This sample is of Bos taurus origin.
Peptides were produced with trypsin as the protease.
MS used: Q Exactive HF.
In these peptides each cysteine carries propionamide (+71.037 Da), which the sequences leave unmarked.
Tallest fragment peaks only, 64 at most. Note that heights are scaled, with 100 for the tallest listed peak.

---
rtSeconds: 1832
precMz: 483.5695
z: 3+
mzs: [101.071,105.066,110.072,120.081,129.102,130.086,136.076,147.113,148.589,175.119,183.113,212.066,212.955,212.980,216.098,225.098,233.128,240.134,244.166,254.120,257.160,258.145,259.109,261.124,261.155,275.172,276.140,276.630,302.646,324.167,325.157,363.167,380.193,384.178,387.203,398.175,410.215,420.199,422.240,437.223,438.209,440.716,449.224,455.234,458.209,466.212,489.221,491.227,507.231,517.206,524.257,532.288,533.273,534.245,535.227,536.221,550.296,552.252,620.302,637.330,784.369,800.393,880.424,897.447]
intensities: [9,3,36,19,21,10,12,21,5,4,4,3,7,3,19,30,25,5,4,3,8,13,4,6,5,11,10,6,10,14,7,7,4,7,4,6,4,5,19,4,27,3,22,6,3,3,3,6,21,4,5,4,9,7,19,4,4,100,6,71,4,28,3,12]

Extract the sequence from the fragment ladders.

Precursor at m/z 483.5695 and 3+, hence neutral mass 1447.687 Da.

y series (read from the C-terminus; start 19.018, water plus a proton):
y1 147.113: +128.095 = K
y2 275.172: +128.059 = Q
y3 422.240: +147.068 = F
y4 550.296: +128.056 = Q
y5 637.330: +87.034 = S
y6 800.393: +163.063 = Y
y7 897.447: +97.054 = P
The last y ion falls 551.25 short of MH+, which corresponds to a gap (residues unknown)

b ladder, read from the N-terminal end, beginning with a proton (1.007):
b2 225.098: +224.091 = possibly H + S
b3 324.167: +99.069 = V
b4 438.209: +114.042 = N
b5 552.252: +114.043 = N

The steps fix {224.091}VNNPYSQFQK, where a mass stands for residues that they leave open.

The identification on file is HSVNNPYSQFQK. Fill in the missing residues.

HS weighs 224.091, for the gap of 224.091.
Calculated mass 1447.684 Da; observed 1447.687 Da.

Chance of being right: 99%
Matched peaks:
| m/z | ion |
|---|---|
| 147.113 | y1 |
| 275.172 | y2 |
| 422.240 | y3 |
| 550.296 | y4 |
| 637.330 | y5 |
| 800.393 | y6 |
| 897.447 | y7 |
| 449.224 | y7(2+) |
| 225.098 | b2 |
| 324.167 | b3 |
| 438.209 | b4 |
| 552.252 | b5 |
| 276.630 | b5(2+) |
| 325.157 | b6(2+) |
| 129.102 | y1-18 |
| 130.086 | y1-17 |
| 257.160 | y2-18 |
| 258.145 | y2-17 |
| 532.288 | y4-18 |
| 533.273 | y4-17 |
| 620.302 | y5-17 |
| 880.424 | y7-17 |
| 440.716 | y7-17(2+) |
| 420.199 | b4-18 |
| 534.245 | b5-18 |
| 535.227 | b5-17 |
| 398.175 | b7-17(2+) |
| 410.215 | a4 |
| 524.257 | a5 |
| 216.098 | internal SQ |
| 233.128 | internal PY-28 |
| 261.124 | internal PY |
| 363.167 | internal SQF |
| 491.227 | internal SQFQ |
| 101.071 | imm(Q) |
| 110.072 | imm(H) |
| 120.081 | imm(F) |
| 136.076 | imm(Y) |